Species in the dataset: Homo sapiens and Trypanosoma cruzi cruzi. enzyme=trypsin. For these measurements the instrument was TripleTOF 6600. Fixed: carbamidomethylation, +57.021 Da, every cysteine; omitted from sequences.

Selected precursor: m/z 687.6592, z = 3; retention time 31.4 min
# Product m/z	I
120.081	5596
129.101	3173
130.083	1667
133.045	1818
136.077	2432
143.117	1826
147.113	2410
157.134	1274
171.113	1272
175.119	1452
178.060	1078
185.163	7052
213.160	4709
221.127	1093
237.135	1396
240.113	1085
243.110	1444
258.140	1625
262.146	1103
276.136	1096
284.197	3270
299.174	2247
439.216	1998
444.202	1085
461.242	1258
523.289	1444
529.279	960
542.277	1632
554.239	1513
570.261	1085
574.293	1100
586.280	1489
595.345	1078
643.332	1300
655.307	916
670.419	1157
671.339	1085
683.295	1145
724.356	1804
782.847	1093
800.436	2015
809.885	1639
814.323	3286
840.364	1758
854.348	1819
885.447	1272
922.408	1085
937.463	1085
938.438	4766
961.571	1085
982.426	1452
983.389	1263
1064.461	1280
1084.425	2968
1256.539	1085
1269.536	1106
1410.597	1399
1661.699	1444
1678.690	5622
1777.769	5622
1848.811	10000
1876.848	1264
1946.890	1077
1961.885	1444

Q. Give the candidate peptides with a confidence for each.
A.
#1 VLAVNQENEHLMEDYEK, 99%

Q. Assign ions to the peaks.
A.
  1848.81 y15
  185.16 a2
  1678.69 y13
  1777.77 y14
  213.16 b2
  814.32 y6
  284.20 b3
  129.10 y1-H2O
  136.08 immonium Y
  147.11 y1
  439.22 y3
  143.12 internal-AV-CO
  258.14 y2-H2O
  554.24 y4
  243.11 internal-NQ
  1661.70 y13-NH3
  1961.89 y16
  1064.46 y8
  171.11 internal-AV
  683.30 y5
  782.85 y12²⁺